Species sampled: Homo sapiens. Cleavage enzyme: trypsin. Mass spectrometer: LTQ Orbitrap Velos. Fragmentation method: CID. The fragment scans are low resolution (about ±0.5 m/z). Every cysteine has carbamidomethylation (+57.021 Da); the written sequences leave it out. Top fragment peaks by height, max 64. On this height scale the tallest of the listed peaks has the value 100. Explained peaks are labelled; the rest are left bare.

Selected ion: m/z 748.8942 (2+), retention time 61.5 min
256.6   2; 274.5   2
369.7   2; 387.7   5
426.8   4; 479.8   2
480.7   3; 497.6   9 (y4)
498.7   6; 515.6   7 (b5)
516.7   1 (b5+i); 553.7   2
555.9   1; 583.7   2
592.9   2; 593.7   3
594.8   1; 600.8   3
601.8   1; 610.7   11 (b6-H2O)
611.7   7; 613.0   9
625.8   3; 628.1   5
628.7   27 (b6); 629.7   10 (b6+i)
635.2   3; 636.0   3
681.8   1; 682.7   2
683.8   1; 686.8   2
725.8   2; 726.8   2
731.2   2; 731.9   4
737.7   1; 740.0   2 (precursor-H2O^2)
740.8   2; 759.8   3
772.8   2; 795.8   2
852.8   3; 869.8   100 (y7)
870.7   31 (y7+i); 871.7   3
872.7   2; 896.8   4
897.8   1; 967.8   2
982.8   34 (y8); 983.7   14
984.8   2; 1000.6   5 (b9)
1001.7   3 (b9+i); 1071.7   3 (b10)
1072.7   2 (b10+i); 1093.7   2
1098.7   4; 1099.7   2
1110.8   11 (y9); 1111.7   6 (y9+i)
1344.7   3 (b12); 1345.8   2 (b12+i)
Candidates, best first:
1. GSELQLPFQACLK(+6.02) (99%)
Mods: a heavy SILAC label on K13 | Chemical formula: C60[13C]6H107N17O20S | Precursor error: -4.1 ppm | Intensity explained: 67% | Bonds covered: 6 of 12 | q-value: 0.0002 | Source protein: Pre-mRNA-processing-splicing factor 8 (PRPF8, Q6P2Q9) | Location: 1886-1898 | Order taken from the database: G1-L4, P7-Q9, C11-L12